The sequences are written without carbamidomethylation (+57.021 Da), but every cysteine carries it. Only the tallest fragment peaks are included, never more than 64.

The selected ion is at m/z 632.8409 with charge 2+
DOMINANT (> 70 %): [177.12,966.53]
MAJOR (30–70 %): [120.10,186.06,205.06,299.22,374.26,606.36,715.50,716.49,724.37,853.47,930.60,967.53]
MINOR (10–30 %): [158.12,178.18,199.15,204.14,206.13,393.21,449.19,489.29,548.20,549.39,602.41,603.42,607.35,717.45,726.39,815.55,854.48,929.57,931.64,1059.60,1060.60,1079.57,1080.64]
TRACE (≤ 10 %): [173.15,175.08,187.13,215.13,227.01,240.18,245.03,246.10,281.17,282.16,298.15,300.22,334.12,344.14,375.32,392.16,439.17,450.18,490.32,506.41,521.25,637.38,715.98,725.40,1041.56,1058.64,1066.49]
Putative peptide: NAILESMIFAR [confident, 99%]
Theoretical neutral mass: 1263.6645 Da
Intensity explained: 39%
Backbone bonds with an ion: 8 of 10
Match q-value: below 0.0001
Protein: Putative [LysW]-lysine/[LysW]-ornithine hydrolase (lysK, A9A1L3)
Species: Nitrosopumilus maritimus
Measured neutral mass: 1263.667 Da
Assignments:
  175.08 y1 +R
  393.21 y3 +FA
  506.41 y4 +I
  637.38 y5 +M
  724.37 y6 +S
  853.47 y7 +E
  966.53 y8 +L
  1079.57 y9 +I
  186.06 b2 +NA
  299.22 b3 +I
  489.29 y4-NH3
  281.17 b3-H2O
  282.16 b3-NH3
  158.12 a2 or y1-NH3
  120.10 Imm-F
  490.32 y4-NH3 13C
  725.40 y6 13C
  967.53 y8 13C

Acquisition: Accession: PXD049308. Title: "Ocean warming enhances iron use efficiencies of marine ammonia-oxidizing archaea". Sampled organism(s): Nitrosopumilus maritimus SCM1. Experimental condition: strain: SCM1; material: whole cells; medium: trace metal clean medium with 1 mM ammonia. Digestion: trypsin. Instrument | Orbitrap Fusion. Fragment tolerance: 0.5 m/z.